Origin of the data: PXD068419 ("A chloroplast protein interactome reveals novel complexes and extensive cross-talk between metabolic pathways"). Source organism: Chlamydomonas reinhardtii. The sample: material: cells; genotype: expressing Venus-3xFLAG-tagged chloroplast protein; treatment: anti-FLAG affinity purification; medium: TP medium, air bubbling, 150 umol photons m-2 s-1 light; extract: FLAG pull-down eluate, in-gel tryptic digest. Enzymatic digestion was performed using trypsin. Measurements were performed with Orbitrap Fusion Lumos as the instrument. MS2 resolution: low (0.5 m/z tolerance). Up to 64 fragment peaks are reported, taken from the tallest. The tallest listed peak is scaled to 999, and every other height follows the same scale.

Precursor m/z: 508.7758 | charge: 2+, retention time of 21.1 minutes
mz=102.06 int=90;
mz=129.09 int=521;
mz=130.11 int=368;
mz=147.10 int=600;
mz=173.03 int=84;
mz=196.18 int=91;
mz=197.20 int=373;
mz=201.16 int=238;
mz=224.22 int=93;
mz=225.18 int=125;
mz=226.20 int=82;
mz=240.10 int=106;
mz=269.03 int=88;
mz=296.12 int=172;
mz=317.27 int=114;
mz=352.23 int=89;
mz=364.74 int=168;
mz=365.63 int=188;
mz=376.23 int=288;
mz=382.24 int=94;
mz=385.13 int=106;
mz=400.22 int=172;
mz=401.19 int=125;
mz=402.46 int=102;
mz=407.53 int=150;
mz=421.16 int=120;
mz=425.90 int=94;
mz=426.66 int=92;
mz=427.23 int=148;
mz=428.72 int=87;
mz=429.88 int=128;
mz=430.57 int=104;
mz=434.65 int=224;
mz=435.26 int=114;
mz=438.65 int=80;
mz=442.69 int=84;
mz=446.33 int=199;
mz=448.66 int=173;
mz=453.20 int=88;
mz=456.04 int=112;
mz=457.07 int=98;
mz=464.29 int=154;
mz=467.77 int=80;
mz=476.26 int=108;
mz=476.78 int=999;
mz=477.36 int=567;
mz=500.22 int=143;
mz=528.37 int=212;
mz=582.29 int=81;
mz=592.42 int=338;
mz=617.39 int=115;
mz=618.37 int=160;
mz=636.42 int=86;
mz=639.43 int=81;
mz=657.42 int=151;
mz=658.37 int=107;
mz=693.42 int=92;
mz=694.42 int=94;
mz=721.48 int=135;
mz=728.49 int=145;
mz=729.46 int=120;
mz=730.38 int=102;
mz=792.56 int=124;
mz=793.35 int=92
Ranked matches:
1) (-17.03)-QLAEKM(+15.99)GIK - 0.99
Modified residues: cyclisation to pyroglutamate on the N-terminus and oxidation on M6
Theoretical neutral mass: 1015.5372 Da
Precursor mass error: -0.2 ppm
Bonds covered: 6 of 8
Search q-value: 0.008
Precursor neutral mass: 1015.537 Da
Residues the ladder does not order: Q1-L2, G7-I8
Assignments:
  129.09 y_1-H2O
  147.10 y_1
  197.20 a_2
  225.18 b_2
  296.12 b_3
  317.27 y_3
  464.29 y_4
  592.42 y_5
  721.48 y_6
  792.56 y_7